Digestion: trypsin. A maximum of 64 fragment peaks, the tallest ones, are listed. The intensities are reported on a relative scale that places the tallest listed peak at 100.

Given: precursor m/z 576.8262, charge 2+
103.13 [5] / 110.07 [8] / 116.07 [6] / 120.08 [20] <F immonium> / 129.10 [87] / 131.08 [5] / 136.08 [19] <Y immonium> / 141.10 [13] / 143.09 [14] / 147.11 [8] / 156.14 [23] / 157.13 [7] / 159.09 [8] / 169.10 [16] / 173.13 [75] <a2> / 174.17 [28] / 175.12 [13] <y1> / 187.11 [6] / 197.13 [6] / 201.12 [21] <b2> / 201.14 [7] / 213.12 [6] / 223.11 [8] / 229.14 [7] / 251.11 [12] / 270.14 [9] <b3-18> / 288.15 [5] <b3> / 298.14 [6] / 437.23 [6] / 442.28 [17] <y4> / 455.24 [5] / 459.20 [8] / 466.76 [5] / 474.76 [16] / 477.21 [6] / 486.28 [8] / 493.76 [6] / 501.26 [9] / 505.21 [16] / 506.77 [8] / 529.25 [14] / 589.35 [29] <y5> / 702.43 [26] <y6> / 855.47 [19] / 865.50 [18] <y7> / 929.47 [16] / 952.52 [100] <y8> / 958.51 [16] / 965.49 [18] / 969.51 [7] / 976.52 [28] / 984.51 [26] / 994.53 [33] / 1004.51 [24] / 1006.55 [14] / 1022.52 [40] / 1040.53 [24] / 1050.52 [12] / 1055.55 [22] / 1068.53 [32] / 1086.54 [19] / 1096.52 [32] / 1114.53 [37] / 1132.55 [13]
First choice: TVSYIFPVAR (confidence 0.99)
Elemental formula: C55H85N13O14; Calculated monoisotopic mass: 1151.6339 Da; Mass error: +3.4 ppm; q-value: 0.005; Observed mass: 1151.638 Da